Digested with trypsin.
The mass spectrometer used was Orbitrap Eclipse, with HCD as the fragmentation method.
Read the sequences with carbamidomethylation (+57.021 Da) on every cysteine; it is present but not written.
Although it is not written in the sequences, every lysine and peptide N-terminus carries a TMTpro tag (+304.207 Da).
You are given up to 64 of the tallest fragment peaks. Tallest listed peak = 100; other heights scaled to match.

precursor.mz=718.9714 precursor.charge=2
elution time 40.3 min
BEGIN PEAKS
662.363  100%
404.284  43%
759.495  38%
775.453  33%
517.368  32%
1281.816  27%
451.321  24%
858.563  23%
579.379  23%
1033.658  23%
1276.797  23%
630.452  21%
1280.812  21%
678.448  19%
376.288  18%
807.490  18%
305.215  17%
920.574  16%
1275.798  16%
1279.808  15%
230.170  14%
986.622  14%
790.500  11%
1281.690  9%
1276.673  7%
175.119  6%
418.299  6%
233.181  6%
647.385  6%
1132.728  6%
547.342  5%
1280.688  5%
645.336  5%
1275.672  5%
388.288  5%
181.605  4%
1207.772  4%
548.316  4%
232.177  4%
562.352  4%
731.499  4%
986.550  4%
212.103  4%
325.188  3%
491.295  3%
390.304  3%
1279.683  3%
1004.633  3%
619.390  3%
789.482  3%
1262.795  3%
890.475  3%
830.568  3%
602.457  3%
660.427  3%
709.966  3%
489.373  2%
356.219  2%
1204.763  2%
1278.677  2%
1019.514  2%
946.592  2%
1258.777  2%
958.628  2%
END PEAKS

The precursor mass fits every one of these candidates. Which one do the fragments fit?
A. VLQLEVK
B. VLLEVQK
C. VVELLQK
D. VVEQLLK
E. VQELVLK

B, sequence VLLEVQK. Number of matched b and y ions: 6 for A, 12 for B, 6 for C, 4 for D and 4 for E.

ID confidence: 0.99
Interpreted peaks:
- 305.215: tag ion
- 356.219: int(LLE)
- 376.288: a(1)
- 404.284: b(1)
- 451.321: y(1)
- 489.373: a(2)
- 517.368: b(2)
- 562.352: y(2)-NH3
- 579.379: y(2)
- 602.457: a(3)
- 630.452: b(3)
- 678.448: y(3)
- 709.966: precursor-H2O++
- 731.499: a(4)
- 759.495: b(4)
- 789.482: y(4)-H2O
- 807.490: y(4)
- 830.568: a(5)
- 858.563: b(5)
- 920.574: y(5)
- 958.628: a(6)
- 986.622: b(6)
- 1033.658: y(6)